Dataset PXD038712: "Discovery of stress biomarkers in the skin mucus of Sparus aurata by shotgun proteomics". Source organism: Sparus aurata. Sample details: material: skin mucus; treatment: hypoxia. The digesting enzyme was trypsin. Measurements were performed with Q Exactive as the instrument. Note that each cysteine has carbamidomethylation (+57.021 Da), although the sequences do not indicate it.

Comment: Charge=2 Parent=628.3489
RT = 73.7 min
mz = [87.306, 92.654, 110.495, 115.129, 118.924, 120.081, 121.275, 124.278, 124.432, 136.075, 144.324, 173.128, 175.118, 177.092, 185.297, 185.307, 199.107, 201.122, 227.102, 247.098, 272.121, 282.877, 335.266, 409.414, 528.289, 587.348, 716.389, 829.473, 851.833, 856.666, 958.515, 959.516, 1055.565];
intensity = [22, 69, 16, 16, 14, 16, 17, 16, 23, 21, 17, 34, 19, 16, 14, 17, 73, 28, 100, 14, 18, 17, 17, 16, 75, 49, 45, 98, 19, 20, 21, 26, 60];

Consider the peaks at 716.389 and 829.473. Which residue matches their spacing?
The observed gap, 113.084, agrees with the residue mass of leucine or isoleucine (L/I), 113.084.

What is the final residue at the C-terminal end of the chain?
The residue is arginine (R).

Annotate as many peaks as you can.
175.118: y1 +R
587.348: y5
716.389: y6 +E
829.473: y7 +I
958.515: y8 +E
1055.565: y9 +P
528.289: y9²⁺
201.122: b2 +VT
173.128: a2
199.107: internal TP
227.102: internal PE

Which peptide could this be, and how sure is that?
1. VTPEIEAELVR	firm, 99%